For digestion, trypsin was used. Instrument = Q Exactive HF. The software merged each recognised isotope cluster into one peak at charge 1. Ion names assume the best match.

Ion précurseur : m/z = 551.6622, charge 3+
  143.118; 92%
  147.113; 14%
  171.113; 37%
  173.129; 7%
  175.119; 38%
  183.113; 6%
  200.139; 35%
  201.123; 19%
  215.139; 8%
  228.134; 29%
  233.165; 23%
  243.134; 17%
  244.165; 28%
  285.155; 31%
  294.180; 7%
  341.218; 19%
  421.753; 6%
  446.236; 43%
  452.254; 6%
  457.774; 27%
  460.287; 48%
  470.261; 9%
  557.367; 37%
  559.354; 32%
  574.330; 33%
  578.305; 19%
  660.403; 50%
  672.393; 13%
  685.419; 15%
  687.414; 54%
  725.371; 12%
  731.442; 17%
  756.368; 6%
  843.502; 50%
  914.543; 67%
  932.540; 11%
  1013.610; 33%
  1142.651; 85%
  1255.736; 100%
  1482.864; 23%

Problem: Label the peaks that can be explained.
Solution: 175.119 y1 +R | 446.236 y4 +PSS | 574.330 y5 +K | 687.414 y6 +I | 843.502 y8 +GV | 914.543 y9 +A | 457.774 y9^2 | 1013.610 y10 +V | 1142.651 y11 +E | 1255.736 y12 +L | 1482.864 y14 +NL | 171.113 b2 +AV | 285.155 b3 +N | 143.118 a2 | 200.139 NL-CO internal | 215.139 LE-CO internal | 228.134 NL internal | 243.134 LE internal | 341.218 NLL internal | 470.261 NLLE internal

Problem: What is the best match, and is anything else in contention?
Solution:
* AVNLLEVAGVIKPSSR: high, 99%

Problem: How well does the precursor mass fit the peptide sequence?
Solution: Theory gives m/z 551.6613; the error is then +1.6 ppm.

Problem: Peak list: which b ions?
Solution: b2 and b3.